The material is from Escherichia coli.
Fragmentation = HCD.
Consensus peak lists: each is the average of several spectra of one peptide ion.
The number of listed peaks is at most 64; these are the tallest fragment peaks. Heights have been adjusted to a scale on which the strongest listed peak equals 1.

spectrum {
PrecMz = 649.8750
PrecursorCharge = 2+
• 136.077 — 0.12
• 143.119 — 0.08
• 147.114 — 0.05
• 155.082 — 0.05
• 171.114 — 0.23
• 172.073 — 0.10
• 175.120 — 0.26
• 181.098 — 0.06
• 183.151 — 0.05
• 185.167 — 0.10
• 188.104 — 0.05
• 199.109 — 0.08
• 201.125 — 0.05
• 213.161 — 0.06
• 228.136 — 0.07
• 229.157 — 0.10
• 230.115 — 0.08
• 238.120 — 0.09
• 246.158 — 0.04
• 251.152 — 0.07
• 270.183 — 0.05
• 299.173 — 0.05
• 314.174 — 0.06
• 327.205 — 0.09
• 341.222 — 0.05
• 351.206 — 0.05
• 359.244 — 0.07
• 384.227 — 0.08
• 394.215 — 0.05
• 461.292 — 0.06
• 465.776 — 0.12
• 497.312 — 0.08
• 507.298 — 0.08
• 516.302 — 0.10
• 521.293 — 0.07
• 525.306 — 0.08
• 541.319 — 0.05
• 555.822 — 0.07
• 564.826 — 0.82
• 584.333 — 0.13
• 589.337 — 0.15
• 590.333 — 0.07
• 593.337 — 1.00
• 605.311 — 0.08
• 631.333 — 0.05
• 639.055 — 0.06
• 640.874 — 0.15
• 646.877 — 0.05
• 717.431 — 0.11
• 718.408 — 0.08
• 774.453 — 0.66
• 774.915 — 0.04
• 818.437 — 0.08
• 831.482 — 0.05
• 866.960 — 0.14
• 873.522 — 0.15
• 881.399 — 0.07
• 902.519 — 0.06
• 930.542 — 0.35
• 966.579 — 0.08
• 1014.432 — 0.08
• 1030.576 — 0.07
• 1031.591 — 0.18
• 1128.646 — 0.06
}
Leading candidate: IGPTGVGKTEIAR (confidence 99%)
PTMs: none | Chemical formula: C56H99N17O18 | Calculated mass: 1297.7354 Da | Backbone bonds with an ion: 11 of 12 | From protein: ATP-dependent protease ATPase subunit HslU (hslU, P0A6H5) | Residues whose order the peaks leave open: T9-E10
Peak labels: y12 2+ 593.337, y11 2+ 564.826, y7 774.453, y9 930.542, y1 175.120, b2 171.114, y10 1031.591, y5 589.337, y8 873.522, precursor-H2O 2+ 640.874, y12-H2O 2+ 584.333, y9 2+ 465.776, y6 717.431, y10 2+ 516.302, a2 143.119, b6-H2O 507.298, b6 525.306, int PT 199.109, a6 497.312, y11-H2O 2+ 555.822, y3 359.244, y5 M+1 590.333, int PT-H2O 181.098, y11 1128.646, int EIA 314.174, int GP 155.082, b4-H2O 351.206, y2 246.158